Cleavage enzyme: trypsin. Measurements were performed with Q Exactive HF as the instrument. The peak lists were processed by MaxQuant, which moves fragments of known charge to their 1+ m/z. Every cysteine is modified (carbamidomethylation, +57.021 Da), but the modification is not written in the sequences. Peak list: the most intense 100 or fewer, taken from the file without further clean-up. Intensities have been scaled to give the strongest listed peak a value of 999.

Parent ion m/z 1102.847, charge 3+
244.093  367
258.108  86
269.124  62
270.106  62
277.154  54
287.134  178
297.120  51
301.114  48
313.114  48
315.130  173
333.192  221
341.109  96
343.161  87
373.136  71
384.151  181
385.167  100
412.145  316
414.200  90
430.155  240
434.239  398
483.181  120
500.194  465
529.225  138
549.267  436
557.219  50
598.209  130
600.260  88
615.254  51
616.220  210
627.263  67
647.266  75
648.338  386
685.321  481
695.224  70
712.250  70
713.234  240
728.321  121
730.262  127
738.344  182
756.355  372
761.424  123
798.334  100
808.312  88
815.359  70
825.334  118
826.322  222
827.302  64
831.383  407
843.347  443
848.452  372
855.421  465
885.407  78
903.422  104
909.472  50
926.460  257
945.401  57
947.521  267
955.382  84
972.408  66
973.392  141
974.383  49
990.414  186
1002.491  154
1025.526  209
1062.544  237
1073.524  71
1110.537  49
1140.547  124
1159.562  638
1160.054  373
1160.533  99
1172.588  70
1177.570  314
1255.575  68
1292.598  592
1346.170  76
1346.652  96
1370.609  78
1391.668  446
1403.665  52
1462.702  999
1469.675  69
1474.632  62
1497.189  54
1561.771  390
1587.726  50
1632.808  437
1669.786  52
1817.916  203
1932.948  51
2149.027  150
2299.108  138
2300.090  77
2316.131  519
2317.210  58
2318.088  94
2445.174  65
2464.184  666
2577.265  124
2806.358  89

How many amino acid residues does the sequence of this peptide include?
Number of residues: 32.

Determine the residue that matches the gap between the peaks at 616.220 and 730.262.
The residue mass of asparagine (N) is 114.043, which matches the gap of 114.042.

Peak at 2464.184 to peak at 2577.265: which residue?
With a residue mass of 113.084, leucine or isoleucine (L/I) matches the gap of 113.081.

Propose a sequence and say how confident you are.
N[Deamidated]GAADADNLFPASEDGKAVAVDDDVSIVDTWK [98%]

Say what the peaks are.
* 244.093 = b3
* 258.108 = internal-AAD
* 287.134 = a4
* 297.120 = b4-H2O
* 301.114 = internal-ADN
* 315.130 = b4
* 333.192 = y2
* 343.161 = internal-DNL
* 373.136 = internal-ADAD
* 412.145 = b5-H2O
* 414.200 = internal-ADNL
* 430.155 = b5
* 434.239 = y3
* 483.181 = b6-H2O
* 549.267 = y4
* 557.219 = internal-PASEDG
* 598.209 = b7-H2O
* 616.220 = b7
* 648.338 = y5
* 712.250 = b8-H2O
* 713.234 = b8-NH3
* 730.262 = b8
* 761.424 = y6
* 825.334 = b9-H2O
* 826.322 = b9-NH3
* 843.347 = b9
* 848.452 = y7
* 909.472 = y17++
* 947.521 = y8
* 972.408 = b10-H2O
* 973.392 = b10-NH3
* 990.414 = b10
* 1062.544 = y9
* 1110.537 = y21++
* 1159.562 = y10-H2O
* 1177.570 = y10
* 1292.598 = y11
* 1346.170 = y25++
* 1391.668 = y12
* 1403.665 = y26++
* 1462.702 = y13
* 1561.771 = y14
* 1587.726 = y31-NH3++
* 1632.808 = y15
* 1817.916 = y17
* 1932.948 = y18
* 2149.027 = y20
* 2299.108 = y22-H2O
* 2464.184 = y23
* 2577.265 = y24
* 2806.358 = y26

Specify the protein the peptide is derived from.
NADP-dependent oxidoreductase domain-containing protein (VDGE_30692, A0A444RKT9), residues 122 to 153 (not unique: other genes encoding it, 1).

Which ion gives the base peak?
The identity of the m/z 1462.702 peak is y13: the last 13 residues (AVDDDVSIVDTWK), charge 1+.